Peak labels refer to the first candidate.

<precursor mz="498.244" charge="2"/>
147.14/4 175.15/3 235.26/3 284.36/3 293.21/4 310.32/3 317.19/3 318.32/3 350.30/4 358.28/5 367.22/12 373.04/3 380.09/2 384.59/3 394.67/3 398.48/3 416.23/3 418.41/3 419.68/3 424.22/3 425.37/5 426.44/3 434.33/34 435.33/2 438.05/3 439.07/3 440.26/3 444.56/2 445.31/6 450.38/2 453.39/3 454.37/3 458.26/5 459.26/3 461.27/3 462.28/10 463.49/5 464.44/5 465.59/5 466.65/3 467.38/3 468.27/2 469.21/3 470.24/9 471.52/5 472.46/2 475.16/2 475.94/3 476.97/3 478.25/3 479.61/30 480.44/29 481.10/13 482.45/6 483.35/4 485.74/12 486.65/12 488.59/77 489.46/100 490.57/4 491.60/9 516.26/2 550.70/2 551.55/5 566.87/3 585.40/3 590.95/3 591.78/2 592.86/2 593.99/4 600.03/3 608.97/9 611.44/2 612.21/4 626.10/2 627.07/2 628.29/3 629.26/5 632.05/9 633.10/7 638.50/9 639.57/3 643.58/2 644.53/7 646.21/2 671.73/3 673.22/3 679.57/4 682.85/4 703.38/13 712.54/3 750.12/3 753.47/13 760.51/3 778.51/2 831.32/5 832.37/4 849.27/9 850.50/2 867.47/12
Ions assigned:
147.14 y_1 +K
310.32 y_2 +Y
367.22 y_3 +G
638.50 y_6 +SAL
753.47 y_7 +D
867.47 y_8 +N
434.33 y_8²⁺
358.28 b_4
445.31 b_5 +S
516.26 b_6 +A
629.26 b_7 +L
849.27 b_9 +GY
462.28 y_4-H2O
489.46 precursor-H2O²⁺
639.57 y_6 isotope
Peptide call: GANDSALGYK
Match probability: 0.99
Mods: none | Molecular formula: C42H66N12O16 | Explained intensity: 33% | Bonds covered: 8 of 9 | Observed mass: 994.473 Da | Residues whose order the peaks leave open: G1-A2

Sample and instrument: The study's record names Bathymodiolus thermophilus and Bathymodiolus azoricus. The sample: material: gill tissue. The digesting enzyme was trypsin. Fragments were measured at unit resolution, so match them within 0.5 m/z.